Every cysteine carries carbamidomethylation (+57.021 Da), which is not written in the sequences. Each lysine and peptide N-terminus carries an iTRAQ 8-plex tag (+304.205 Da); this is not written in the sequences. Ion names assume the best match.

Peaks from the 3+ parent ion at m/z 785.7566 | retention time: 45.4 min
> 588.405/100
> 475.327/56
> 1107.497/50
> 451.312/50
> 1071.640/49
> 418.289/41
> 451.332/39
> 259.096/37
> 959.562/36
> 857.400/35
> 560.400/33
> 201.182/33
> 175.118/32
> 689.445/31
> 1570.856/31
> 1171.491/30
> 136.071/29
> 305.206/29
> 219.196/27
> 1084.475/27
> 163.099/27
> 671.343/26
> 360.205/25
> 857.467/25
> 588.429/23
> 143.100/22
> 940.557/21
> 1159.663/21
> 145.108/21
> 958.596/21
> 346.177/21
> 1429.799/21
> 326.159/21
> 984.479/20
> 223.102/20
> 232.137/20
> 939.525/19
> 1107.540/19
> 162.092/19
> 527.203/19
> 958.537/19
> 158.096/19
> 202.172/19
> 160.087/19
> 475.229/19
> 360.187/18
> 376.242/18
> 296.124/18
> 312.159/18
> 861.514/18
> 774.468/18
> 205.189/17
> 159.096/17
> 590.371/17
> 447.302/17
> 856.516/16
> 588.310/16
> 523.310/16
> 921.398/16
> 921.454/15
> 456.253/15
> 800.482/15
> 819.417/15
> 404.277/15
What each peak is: y1 +R (175.12) | y2 +G (232.14) | y3 +Q (360.21) | y4 +D (475.23) | y5 +L (588.31) | y8 +GEM[Oxidation] (921.40) | y9 +Y (1084.48) | y10 +S (1171.49) | b1 +L (418.29) | b2 +G (475.33) | b3 +L (588.41) | b5 +PD (800.48) | b7 +TG (958.54) | b8 +L (1071.64) | y6-64 (671.34) | b7-18 (940.56) | a3 (560.40)
Possible identities:
#1 LGLPDTGLISYGEM[Oxidation]LDQGR (prob. 99%)
Mods: oxidation on M14; Calculated mass: 2354.2095 Da; Precursor error: +16.3 ppm; Share of listed intensity explained: 33%; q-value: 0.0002; Source protein: Uncharacterized protein (Ahy_A04g017068, A0A445D9V5); Location: 135-153; Organism: Arachis hypogaea; Order taken from the database: P4-D5, T6-G7, G12-M14

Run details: Organism(s): Arachis hypogaea. Protease for the digest: trypsin. Analysis was carried out on TripleTOF 5600.